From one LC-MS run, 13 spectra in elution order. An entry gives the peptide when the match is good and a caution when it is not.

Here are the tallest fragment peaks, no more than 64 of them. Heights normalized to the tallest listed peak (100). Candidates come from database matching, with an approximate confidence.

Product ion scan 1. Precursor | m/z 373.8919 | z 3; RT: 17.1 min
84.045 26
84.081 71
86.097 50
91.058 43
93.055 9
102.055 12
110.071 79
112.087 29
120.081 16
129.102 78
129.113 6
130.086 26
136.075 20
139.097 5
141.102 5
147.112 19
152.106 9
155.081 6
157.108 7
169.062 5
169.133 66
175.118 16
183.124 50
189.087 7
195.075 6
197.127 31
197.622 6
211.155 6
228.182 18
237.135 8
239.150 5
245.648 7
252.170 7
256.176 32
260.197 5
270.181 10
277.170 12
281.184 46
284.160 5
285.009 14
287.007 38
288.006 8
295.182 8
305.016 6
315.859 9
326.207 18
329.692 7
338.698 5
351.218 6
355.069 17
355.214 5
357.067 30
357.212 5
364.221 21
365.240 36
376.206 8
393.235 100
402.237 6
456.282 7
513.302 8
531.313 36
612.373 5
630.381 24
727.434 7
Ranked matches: none found

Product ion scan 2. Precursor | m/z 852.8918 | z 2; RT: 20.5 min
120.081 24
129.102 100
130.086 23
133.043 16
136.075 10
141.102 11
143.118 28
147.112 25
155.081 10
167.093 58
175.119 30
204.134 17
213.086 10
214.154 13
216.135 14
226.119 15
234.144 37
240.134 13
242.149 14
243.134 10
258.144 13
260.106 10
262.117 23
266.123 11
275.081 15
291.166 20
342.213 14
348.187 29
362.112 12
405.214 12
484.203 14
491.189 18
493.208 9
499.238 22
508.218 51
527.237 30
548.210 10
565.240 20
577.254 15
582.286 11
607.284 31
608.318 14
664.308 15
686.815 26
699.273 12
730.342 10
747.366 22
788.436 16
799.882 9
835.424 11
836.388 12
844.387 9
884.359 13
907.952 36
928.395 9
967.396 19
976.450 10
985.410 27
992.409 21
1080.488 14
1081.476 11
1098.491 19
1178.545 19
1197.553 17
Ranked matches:
1. FNAH[Carbamidomethyl]GDANTIVC[Carbamidomethyl]NSK, 75%
Fragment annotation:
- imm(F), 120.08
- y1-H2O, 129.10
- y1-NH3, 130.09
- imm(C(cam)), 133.04
- y1, 147.11
- y2-H2O, 216.14
- y2, 234.14
- internal-VC[Carbamidomethyl], 260.11
- b2, 262.12
- internal-AH[Carbamidomethyl], 266.12
- internal-C[Carbamidomethyl]N, 275.08
- y3, 348.19
- internal-C[Carbamidomethyl]NS, 362.11
- b9-H2O 2+, 484.20
- y4-NH3, 491.19
- b9 2+, 493.21
- a4, 499.24
- y4, 508.22
- b4, 527.24
- y5, 607.28
- y12 2+, 686.82
- b8, 884.36
- b9-H2O, 967.40
- b9, 985.41
- b10-H2O, 1080.49
- b10-NH3, 1081.48
- b10, 1098.49
- y11, 1178.55
- b11, 1197.55

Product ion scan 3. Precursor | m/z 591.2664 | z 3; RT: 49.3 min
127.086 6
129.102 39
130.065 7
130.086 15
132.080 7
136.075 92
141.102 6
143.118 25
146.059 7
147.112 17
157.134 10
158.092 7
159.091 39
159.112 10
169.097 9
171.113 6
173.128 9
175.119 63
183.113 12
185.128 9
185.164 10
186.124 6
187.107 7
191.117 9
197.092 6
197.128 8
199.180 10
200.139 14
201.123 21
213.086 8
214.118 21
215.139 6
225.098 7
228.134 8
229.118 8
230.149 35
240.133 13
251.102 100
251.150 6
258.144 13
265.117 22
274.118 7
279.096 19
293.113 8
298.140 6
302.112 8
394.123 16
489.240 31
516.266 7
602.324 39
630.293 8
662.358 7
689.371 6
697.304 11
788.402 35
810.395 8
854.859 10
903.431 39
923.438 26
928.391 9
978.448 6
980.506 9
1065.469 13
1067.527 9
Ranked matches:
1. YEEVSVSGFEEFH[Carbamidomethyl]R, 40%
Fragment annotation:
- imm(Y), 136.08
- y1-NH3, 158.09
- y1, 175.12
- a2, 265.12
- b2, 293.11
- y3, 516.27
- y7, 978.45
- y8, 1065.47

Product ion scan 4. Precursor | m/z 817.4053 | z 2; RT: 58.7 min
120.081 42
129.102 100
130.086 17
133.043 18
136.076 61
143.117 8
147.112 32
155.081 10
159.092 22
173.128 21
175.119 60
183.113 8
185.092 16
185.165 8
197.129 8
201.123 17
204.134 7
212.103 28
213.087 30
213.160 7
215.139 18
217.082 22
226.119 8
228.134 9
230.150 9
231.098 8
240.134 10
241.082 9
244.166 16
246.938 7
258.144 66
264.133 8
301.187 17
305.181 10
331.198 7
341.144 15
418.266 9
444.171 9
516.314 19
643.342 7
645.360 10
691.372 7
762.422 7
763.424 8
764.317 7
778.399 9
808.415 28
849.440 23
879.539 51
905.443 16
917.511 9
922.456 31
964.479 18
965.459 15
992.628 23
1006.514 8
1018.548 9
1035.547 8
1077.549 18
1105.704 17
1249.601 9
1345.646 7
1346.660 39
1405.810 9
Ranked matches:
1. [Carbamidomethyl]-SPSDLLDASAVSATSR, 20%
2. SPSD[Carbamidomethyl]LLDASAVSATSR, 10%
Fragment annotation (best match):
- y1, 175.12
- b4, 444.17
- y7, 691.37
- y8, 778.40
- y9, 849.44
- y11, 1077.55

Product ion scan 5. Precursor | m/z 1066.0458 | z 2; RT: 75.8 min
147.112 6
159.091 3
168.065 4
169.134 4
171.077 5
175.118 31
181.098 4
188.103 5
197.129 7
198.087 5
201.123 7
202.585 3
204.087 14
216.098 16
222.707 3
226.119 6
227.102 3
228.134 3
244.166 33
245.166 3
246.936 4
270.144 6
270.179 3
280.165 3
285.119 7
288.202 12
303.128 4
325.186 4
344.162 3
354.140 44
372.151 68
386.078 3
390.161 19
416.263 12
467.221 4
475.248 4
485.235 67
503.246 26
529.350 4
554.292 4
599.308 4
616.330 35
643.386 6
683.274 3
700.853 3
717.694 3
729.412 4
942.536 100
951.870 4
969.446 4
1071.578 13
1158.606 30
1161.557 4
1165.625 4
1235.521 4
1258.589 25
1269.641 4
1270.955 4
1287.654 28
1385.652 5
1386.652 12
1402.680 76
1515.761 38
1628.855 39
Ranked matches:
1. [Carbamidomethyl]-ASSSILIDESEPTTNIQIR, 70%
Fragment annotation:
- y1, 175.12
- a2, 188.10
- b2-H2O, 198.09
- internal-SI, 201.12
- b2, 216.10
- internal-EP, 227.10
- internal-NI, 228.13
- b3-H2O, 285.12
- y2, 288.20
- b3, 303.13
- b4-H2O, 372.15
- b4, 390.16
- y3, 416.26
- a5, 475.25
- b5-H2O, 485.24
- b5, 503.25
- y4, 529.35
- b6, 616.33
- y5, 643.39
- b7, 729.41
- y8, 942.54
- y9, 1071.58
- y10, 1158.61
- y11-H2O, 1269.64
- y11, 1287.65
- y12-NH3, 1385.65
- y12, 1402.68
- y13, 1515.76
- y14, 1628.86

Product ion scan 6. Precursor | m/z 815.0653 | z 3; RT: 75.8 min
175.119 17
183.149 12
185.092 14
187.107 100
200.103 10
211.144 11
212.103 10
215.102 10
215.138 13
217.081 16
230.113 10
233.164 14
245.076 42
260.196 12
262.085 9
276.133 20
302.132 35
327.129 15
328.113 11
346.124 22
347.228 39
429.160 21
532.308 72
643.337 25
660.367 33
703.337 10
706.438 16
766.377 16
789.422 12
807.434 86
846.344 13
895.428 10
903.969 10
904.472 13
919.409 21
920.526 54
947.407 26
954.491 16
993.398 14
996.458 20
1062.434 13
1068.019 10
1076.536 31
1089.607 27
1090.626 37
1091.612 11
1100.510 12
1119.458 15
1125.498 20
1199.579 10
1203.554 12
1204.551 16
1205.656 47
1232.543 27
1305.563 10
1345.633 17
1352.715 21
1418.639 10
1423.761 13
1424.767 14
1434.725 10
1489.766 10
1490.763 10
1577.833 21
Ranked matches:
1. EPLDFEARRQYSLTVQAM[Oxidation]DR as its M+2 isotope, 30%
Fragment annotation:
- y1, 175.12
- b11 2+, 703.34
- b18-NH3 2+, 1068.02
- b18 2+, 1076.54
- y10, 1199.58

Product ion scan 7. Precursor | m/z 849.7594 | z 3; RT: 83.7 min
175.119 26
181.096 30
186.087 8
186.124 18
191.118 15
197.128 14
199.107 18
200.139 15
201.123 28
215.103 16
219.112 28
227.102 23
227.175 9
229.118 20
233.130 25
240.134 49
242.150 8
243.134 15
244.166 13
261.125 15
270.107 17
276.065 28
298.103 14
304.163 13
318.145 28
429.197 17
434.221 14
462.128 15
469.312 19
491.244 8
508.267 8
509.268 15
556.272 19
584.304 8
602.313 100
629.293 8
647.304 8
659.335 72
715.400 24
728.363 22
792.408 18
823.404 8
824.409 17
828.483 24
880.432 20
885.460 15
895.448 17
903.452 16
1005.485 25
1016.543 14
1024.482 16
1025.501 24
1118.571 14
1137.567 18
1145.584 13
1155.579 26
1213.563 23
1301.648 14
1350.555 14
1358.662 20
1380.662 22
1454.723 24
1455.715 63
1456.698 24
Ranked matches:
1. [Carbamidomethyl]-AKPYEGSILEADC[Carbamidomethyl]DILIPAASEK, 30%
Fragment annotation:
- b2-NH3, 240.13
- internal-LEAD, 429.20
- y4, 434.22
- internal-ADC[Carbamidomethyl]D, 462.13
- y6-H2O, 584.30
- y6, 602.31
- b5-NH3, 629.29
- internal-PYEGSI, 647.30
- y7, 715.40
- y8, 828.48
- b8, 903.45
- b9, 1016.54
- b10, 1145.58

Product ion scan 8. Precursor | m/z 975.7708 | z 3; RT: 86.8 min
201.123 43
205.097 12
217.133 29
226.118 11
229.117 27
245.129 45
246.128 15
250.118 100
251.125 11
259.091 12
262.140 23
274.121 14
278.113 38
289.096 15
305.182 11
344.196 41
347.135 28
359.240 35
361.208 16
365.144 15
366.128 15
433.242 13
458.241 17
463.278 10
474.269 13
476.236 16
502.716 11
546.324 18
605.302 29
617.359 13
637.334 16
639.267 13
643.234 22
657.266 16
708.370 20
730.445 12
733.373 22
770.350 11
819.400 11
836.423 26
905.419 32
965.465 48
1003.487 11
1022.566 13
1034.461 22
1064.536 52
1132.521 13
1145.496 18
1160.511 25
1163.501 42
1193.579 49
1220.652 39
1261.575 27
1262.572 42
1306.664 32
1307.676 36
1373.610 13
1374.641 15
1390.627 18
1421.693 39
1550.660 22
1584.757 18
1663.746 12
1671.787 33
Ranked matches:
1. FPVFNPATEEELC[Carbamidomethyl]QVEEGDKEDVDK as its M+1 isotope, 85%
Elemental formula: C126H190N30O48S
Taxon: Homo sapiens
Fragment annotation:
- a2, 217.13
- b2, 245.13
- y2, 262.14
- b3, 344.20
- y3, 361.21
- internal-PVFN, 458.24
- y4, 476.24
- b5, 605.30
- internal-PATEEE, 657.27
- y6, 733.37
- y8, 905.42
- b9, 1003.49
- y9, 1034.46
- b10, 1132.52
- y10-H2O, 1145.50
- b20 2+, 1160.51
- y10, 1163.50
- b11, 1261.58
- y11, 1262.57
- y12-NH3, 1373.61
- b12, 1374.64
- y12, 1390.63
- y13, 1550.66
- y14, 1663.75

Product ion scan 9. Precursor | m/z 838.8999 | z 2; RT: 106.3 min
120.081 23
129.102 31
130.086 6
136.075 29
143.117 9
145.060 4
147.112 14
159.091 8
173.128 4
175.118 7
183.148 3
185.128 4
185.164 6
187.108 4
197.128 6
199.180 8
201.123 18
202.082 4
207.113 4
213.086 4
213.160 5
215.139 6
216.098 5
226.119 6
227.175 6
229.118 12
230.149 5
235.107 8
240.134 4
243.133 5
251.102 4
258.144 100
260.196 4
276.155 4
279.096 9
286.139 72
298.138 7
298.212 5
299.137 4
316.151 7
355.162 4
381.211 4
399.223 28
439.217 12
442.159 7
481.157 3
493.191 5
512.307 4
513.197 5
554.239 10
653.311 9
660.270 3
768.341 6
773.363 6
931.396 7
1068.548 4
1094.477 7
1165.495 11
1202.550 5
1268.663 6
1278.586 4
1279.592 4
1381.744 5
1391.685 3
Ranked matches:
1. [Carbamidomethyl]-DLLIAYYDVDYEK, 35%
Fragment annotation:
- y1-H2O, 129.10
- y1-NH3, 130.09
- imm(Y), 136.08
- a1, 145.06
- y1, 147.11
- internal-IA, 185.13
- internal-LL-CO, 199.18
- internal-AY-CO, 207.11
- internal-LL, 227.18
- internal-AY, 235.11
- internal-YD-CO, 251.10
- a2, 258.14
- y2, 276.16
- internal-YD, 279.10
- b2, 286.14
- internal-LIA, 298.21
- b3-H2O, 381.21
- b3, 399.22
- y3, 439.22
- internal-YYD, 442.16
- internal-YDVD, 493.19
- b4, 512.31
- internal-AYYD, 513.20
- y4, 554.24
- y5, 653.31
- y6, 768.34
- y7, 931.40
- y8, 1094.48
- y9, 1165.50
- y10, 1278.59
- y10 M+1, 1279.59
- y11, 1391.69

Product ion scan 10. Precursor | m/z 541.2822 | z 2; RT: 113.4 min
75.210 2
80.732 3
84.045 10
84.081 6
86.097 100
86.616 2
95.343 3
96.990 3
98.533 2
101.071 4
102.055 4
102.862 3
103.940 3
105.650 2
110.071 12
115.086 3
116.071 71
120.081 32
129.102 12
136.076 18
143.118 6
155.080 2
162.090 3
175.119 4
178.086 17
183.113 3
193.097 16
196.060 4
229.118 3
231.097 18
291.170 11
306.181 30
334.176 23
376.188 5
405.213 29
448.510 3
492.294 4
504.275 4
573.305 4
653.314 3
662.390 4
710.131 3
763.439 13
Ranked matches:
1. [Carbamidomethyl]-YIAVSFIDP, 65%
Fragment annotation:
- imm(L/I), 86.10
- y1, 116.07
- imm(F), 120.08
- imm(Y), 136.08
- a1, 193.10
- internal-ID, 229.12
- y2, 231.10
- a2, 306.18
- b2, 334.18
- internal-FID, 376.19
- b3, 405.21
- b5-H2O, 573.31

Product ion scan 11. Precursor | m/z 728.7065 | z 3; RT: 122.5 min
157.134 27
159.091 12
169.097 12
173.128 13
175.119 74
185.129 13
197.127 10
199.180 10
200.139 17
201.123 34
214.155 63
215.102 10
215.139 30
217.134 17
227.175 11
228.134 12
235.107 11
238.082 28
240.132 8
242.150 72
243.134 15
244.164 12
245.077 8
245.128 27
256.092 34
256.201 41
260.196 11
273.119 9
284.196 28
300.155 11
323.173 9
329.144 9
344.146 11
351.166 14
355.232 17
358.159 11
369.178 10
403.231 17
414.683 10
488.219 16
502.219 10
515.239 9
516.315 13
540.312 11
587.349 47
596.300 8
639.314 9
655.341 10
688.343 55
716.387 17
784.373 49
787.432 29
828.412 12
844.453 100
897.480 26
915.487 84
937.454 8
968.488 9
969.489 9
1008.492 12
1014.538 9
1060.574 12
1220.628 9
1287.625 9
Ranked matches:
1. [Carbamidomethyl]-ALINADELASDVAGAEALLDR, 70%
Fragment annotation:
- internal-LA-CO, 157.13
- y1, 175.12
- internal-LA, 185.13
- internal-LI-CO, 199.18
- internal-IN-CO, 200.14
- a2, 214.16
- internal-DV, 215.10
- internal-EL-CO, 215.14
- internal-LI, 227.18
- internal-IN, 228.13
- b2, 242.15
- internal-EL, 243.13
- internal-DE, 245.08
- y2-NH3, 273.12
- internal-AGAE, 329.14
- b3, 355.23
- internal-DEL, 358.16
- y3, 403.23
- y4, 516.32
- b5, 540.31
- y5, 587.35
- b6, 655.34
- y6, 716.39
- b7, 784.37
- y7, 787.43
- y8, 844.45
- b8, 897.48
- y9, 915.49
- b9, 968.49
- b9 M+1, 969.49
- y10, 1014.54

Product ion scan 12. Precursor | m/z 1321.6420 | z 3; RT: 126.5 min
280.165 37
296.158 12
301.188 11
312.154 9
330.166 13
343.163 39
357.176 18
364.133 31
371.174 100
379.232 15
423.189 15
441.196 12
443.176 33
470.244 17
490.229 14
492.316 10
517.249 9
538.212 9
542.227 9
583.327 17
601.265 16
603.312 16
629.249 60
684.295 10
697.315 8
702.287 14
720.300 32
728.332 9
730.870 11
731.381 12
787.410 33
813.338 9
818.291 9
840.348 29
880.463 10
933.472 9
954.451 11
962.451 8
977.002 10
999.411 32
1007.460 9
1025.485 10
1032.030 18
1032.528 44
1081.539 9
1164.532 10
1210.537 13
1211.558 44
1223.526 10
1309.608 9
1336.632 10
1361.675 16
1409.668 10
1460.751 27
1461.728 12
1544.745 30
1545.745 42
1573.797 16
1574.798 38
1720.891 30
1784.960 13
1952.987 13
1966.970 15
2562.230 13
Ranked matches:
1. VLPC[Carbamidomethyl]IPSEEWPN[Deamidated]PPTLQEAGLSHTEVLFVQDLTDE as its M+1 isotope, 25%
2. VLPC[Carbamidomethyl]IPSEEWPNPPTLQEAGLSHTEVLFVQDLTDE as its M+2 isotope, 25%
3. VLPC[Carbamidomethyl]IPSEEWPNPPTLQ[Deamidated]EAGLSHTEVLFVQDLTDE as its M+1 isotope, 5%
Fragment annotation (best match):
- y3, 364.13
- b4, 470.24
- b5, 583.33
- y6-H2O, 702.29
- y6, 720.30
- b9, 1025.49
- b10, 1211.56
- y13, 1545.75

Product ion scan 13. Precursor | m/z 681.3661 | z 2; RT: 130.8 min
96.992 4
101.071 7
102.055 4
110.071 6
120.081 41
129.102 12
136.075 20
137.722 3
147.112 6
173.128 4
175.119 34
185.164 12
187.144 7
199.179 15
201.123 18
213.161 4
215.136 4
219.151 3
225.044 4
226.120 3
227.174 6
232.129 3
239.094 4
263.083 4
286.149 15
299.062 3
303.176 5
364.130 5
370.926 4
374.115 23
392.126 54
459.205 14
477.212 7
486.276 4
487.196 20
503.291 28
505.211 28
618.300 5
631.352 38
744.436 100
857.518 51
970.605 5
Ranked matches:
1. C[Pyro-carbamidomethyl]FTLIIQSLQR, 70%
Fragment annotation:
- imm(Q), 101.07
- imm(F), 120.08
- internal-SL-CO, 173.13
- y1, 175.12
- internal-LI-CO, 199.18
- internal-SL, 201.12
- internal-LI, 227.17
- a2, 263.08
- y2-NH3, 286.15
- y2, 303.18
- a3, 364.13
- b3-H2O, 374.12
- b3, 392.13
- a4, 477.21
- b4-H2O, 487.20
- y4, 503.29
- b4, 505.21
- b5, 618.30
- y5, 631.35
- y6, 744.44
- y7, 857.52
- y8, 970.61

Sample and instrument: Derived from Homo sapiens. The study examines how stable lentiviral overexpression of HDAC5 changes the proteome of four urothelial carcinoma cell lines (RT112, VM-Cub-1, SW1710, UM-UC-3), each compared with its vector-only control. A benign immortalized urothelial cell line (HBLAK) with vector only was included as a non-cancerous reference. Cells lysed in urea/thiourea/CHAPS buffer, proteins stacked in acrylamide gel, in-gel trypsin digestion; label-free LC-MS on Ultimate 3000 RSLC with 2 h gradient and Q Exactive Plus, data-dependent top10; MaxQuant LFQ. Recorded for this sample: strain: UM-UC-3; material: cultured cells; genotype: empty vector control; health: urothelial carcinoma; medium: DMEM GlutaMAX with 10% fetal calf serum. The protein sample was treated with trypsin for digestion. Ions fragmented via HCD.